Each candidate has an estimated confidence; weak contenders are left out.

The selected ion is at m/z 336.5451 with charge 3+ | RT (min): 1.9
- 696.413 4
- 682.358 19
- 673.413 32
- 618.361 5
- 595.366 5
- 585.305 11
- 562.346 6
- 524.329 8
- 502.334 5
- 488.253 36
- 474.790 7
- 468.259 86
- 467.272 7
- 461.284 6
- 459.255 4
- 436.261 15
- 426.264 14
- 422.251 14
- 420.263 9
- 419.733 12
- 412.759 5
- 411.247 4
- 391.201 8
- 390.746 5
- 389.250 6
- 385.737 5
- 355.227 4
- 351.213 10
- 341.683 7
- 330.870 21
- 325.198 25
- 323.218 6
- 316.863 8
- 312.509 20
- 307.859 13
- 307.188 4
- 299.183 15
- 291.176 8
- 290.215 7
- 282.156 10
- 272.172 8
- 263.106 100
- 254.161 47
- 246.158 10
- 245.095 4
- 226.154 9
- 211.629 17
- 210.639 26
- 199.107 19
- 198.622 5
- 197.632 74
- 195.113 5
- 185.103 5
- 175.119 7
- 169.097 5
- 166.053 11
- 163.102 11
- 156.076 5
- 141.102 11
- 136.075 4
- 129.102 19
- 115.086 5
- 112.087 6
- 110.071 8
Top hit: RAAPALRPR (good, 90%)
Mods: none; Theoretical neutral mass: 1006.6148 Da; Bonds covered: 7 of 8; Protein: Laminin subunit gamma-1 (LAMC1, P11047); Organism: Homo sapiens; Measured neutral mass: 1006.613 Da
Fragment annotation:
mz,ion
112.087,immonium R-NH3
175.119,y1+
198.622,b4++
254.161,y2-H2O+
272.172,y2+
282.156,b3-NH3+
299.183,b3+
330.870,parent-NH3+++
355.227,y6++
390.746,y7++
411.247,y3-NH3+
426.264,y8++
467.272,b5+
524.329,y4-NH3+
562.346,b6-H2O+
595.366,y5-NH3+
Likely also present: APRPPPKPM(ox), charge 3, m/z 336.19; its peaks: y1+ 166.053, b2+ 169.097, y2+ 263.106, b3+ 325.198, y3+ 391.201, b4+ 422.251, y4+ 488.253, y5+ 585.305, y6+ 682.358

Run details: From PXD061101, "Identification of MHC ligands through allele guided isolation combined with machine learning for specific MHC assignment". The sample was sourced from Homo sapiens. Sample conditions: strain: LP-1; material: cell line MHC class I immunopeptides; extract: 20% acetonitrile C18 elution. Undigested sample; no protease applied. Run on Q Exactive, fragmented with HCD.